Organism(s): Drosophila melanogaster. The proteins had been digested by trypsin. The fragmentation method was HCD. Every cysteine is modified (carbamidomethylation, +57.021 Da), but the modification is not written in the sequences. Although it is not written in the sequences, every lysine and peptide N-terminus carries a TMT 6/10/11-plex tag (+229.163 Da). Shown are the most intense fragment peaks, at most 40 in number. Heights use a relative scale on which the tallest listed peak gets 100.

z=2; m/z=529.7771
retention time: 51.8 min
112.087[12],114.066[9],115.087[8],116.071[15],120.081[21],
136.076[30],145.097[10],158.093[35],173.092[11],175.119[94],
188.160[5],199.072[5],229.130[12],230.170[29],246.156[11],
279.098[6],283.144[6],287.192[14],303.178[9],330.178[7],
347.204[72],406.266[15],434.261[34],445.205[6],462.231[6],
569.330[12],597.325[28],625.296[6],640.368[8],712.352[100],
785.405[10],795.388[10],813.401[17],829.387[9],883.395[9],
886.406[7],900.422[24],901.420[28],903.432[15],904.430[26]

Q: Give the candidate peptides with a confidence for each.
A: GFYDTAR
Confidence: 99%

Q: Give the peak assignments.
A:
112.087,immonium R-NH3
120.081,immonium F
136.076,immonium Y
145.097,internal TA-CO
158.093,y1-NH3
173.092,internal TA
175.119,y1
229.130,y2-NH3
230.170,intact tag
246.156,y2
279.098,internal YD
287.192,b1
330.178,y3-NH3
347.204,y3
406.266,a2
434.261,b2
445.205,y4-NH3
462.231,y4
569.330,a3
597.325,b3
625.296,y5
712.352,b4
785.405,a5
795.388,b5-H2O
813.401,b5

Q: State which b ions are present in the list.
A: b1, b2, b3, b4 and b5.

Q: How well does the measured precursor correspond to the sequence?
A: The deviation from the calculated m/z of 529.7771 is +0.1 ppm.

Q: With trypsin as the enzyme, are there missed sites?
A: No, none.